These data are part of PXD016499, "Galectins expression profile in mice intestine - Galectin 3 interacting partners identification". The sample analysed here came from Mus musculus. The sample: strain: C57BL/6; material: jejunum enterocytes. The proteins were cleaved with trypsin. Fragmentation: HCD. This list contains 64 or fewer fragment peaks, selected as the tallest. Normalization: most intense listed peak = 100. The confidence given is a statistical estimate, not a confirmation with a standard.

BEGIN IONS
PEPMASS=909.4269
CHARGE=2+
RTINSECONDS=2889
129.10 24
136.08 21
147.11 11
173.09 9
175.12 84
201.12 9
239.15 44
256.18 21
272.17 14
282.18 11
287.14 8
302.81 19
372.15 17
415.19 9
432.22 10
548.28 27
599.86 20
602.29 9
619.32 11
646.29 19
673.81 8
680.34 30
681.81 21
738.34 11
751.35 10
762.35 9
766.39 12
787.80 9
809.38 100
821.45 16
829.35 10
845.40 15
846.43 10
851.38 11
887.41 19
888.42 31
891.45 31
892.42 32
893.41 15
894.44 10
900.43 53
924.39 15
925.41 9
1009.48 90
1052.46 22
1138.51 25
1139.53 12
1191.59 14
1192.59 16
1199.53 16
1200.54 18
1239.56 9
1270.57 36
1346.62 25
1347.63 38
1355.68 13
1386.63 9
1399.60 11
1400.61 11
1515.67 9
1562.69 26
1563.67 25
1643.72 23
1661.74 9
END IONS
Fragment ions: 175.12: y1 +R; 432.22: y3 +QE; 680.34: y5 +TF; 809.38: y6 +E; 924.39: y7 +D; 1052.46: y8 +Q; 1199.53: y9 +F; 1270.57: y10 +A; 1399.60: y11 +E; 1562.69: y12 +Y; 256.18: b2 +VR; 548.28: b4 +YE; 619.32: b5 +A; 766.39: b6 +F; 894.44: b7 +Q; 1009.48: b8 +D; 1138.51: b9 +E; 1239.56: b10 +T; 1386.63: b11 +F; 1643.72: b13 +QE; 287.14: y2-NH3; 415.19: y3-NH3; 851.38: y13-NH3++; 239.15: b2-NH3; 602.29: b5-NH3; 900.43: prec-H2O++; 136.08: immonium Y; 1200.54: y9 isotope; 1400.61: y11 isotope
Proposed peptide: VRYEAFQDETFQER (0.99)
Elemental formula: C80H116N22O27
Calculated monoisotopic mass: 1816.8380 Da
Precursor mass error: +0.7 ppm
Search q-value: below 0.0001
Protein: Hephaestin (Heph, Q9Z0Z4)
Location: 431-444
Protein's organism: Mus musculus